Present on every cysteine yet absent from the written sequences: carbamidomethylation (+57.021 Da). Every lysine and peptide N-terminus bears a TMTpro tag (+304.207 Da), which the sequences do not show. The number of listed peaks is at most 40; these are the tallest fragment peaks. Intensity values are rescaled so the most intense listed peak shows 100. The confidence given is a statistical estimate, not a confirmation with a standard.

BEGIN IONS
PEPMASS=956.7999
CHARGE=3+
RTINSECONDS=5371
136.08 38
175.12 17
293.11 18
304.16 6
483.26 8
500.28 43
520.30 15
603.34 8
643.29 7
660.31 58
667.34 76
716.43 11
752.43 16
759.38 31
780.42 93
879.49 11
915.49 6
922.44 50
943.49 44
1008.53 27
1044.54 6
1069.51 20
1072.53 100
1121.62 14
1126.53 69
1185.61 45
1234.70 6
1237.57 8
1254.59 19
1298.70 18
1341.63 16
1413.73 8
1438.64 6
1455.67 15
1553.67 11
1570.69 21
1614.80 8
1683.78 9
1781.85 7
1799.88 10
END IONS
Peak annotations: y1+ 175.12; y2+ 304.16; y4+ 500.28; y5+ 660.31; y6+ 759.38; y7+ 922.44; y8+ 1069.51; y9+ 1126.53; y10+ 1254.59; y11+ 1341.63; y12+ 1455.67; y13+ 1570.69; y14+ 1683.78; b2+ 520.30; b3+ 667.34; b4+ 780.42; b5+ 943.49; b6+ 1072.53; b7+ 1185.61; b8+ 1298.70; b9+ 1413.73; b11+ 1614.80; b13+ 1799.88; y4-NH3+ 483.26; y5-NH3+ 643.29; y10-NH3+ 1237.57; y12-NH3+ 1438.64; y13-NH3+ 1553.67; b3-CH4SO+ 603.34; b4-CH4SO+ 716.43; b5-CH4SO+ 879.49; b6-CH4SO+ 1008.53; b7-CH4SO+ 1121.62; b8-CH4SO+ 1234.70; b13-H2O+ 1781.85; a4+ 752.43; a5+ 915.49; a6+ 1044.54; int(YE) 293.11; imm Y 136.08
Potential peptides:
* SQM[Oxidation]IYEIIDNSQGFYVCPVER, 0.99
Chemical formula: C120[13C]7H195N29[15N]2O40S2 | Theoretical neutral mass: 2867.3795 Da | Error: -0.6 ppm | Bond coverage: 18 of 20 | Precursor neutral mass: 2867.378 Da | Stretches of unproven order: S1-Q2, P18-V19

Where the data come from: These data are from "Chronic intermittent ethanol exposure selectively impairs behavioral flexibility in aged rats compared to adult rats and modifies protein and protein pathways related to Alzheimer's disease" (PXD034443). The sample comes from Rattus norvegicus. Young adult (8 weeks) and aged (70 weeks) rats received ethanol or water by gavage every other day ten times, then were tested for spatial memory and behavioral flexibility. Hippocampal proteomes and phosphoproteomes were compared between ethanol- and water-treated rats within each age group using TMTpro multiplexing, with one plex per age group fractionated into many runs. Sample conditions: material: hippocampus; time: young adult (8 weeks old at start); tmt mix: ethanol gavage and water gavage rats; fraction: 23. Proteins were digested with trypsin. The measurements were made on Q Exactive HF.